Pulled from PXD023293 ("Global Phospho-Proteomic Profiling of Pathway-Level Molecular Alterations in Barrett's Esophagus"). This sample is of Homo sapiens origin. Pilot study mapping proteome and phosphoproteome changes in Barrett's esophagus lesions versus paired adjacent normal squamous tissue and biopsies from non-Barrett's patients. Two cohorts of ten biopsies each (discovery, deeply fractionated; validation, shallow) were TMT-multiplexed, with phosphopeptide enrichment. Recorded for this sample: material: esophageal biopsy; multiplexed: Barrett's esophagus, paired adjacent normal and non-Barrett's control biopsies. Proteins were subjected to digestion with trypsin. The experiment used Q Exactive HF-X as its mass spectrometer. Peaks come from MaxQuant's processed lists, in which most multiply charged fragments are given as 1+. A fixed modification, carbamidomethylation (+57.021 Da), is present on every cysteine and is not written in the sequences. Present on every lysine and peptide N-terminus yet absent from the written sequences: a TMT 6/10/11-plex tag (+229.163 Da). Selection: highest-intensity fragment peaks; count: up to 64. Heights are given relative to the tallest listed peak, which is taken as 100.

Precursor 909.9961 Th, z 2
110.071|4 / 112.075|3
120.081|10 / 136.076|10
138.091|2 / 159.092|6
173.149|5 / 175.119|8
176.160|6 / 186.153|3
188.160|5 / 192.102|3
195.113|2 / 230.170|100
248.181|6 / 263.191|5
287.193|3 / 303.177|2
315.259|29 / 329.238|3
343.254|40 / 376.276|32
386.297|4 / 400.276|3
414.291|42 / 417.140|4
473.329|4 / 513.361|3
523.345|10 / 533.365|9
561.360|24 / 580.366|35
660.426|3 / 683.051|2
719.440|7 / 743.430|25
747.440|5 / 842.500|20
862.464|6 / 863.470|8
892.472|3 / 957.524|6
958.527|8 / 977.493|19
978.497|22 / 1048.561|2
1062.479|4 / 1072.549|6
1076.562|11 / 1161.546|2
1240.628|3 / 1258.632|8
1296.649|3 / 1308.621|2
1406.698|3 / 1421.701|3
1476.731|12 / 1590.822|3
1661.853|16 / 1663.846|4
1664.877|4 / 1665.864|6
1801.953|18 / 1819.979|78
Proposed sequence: IAFWDDVYGFK
Match probability: 99%
Mods: only the fixed ones; Elemental formula: C84[13C]8H129N15[15N]2O21; Mass error: +1.0 ppm; Protein match: Protein arginine N-methyltransferase 3 (PRMT3, O60678); Species: Homo sapiens; Measured neutral mass: 1817.978 Da; Order not shown by the fragments: none
Identified fragments:
mz,ion
120.081,imm F
136.076,imm Y
159.092,imm W
230.170,whole tag
315.259,a1
343.254,b1
376.276,y1
386.297,a2
414.291,b2
417.140,internal-WDD
523.345,y2
533.365,a3
561.360,b3
580.366,y3
719.440,a4
743.430,y4
747.440,b4
842.500,y5
862.464,b5
957.524,y6
977.493,b6
978.497,b6 iso1
1048.561,a7
1072.549,y7
1076.562,b7
1240.628,y8-H2O
1258.632,y8
1296.649,b9
1476.731,y10